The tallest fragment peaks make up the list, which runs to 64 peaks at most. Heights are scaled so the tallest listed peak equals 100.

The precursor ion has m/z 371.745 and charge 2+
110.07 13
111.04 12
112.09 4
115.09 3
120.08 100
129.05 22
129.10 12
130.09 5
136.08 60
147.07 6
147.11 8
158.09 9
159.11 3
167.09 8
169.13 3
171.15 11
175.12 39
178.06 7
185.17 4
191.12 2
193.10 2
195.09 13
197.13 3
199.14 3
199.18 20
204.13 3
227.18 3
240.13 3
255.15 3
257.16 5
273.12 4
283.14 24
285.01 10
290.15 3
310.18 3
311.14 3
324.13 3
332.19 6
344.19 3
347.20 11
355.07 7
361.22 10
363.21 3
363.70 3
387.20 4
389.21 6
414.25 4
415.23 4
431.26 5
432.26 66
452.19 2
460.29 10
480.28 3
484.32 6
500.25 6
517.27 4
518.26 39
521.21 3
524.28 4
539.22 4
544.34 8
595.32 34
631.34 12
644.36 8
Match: VVIVGAGK
Match probability: 90%
Other possibilities: none
Elemental formula: C34H63N9O9 | Theoretical neutral mass: 741.4749 Da | Intensity explained: 9% | Bonds covered: 5 of 7 | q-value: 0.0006 | Organism: Dehalobacter restrictus | Observed mass: 741.475 Da
Assignments: 129.10 y1-H2O | 130.09 y1-NH3 | 147.11 y1 | 171.15 a2 | 199.14 b2 | 204.13 y2 | 257.16 y3-H2O | 332.19 y4 | 431.26 y5 | 544.34 y6

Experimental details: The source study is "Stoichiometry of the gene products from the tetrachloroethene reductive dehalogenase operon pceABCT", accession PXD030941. The sample under study is from Dehalobacter restrictus. The protease used was trypsin. Fragmentation by HCD; spectra measured on Orbitrap Exploris 480.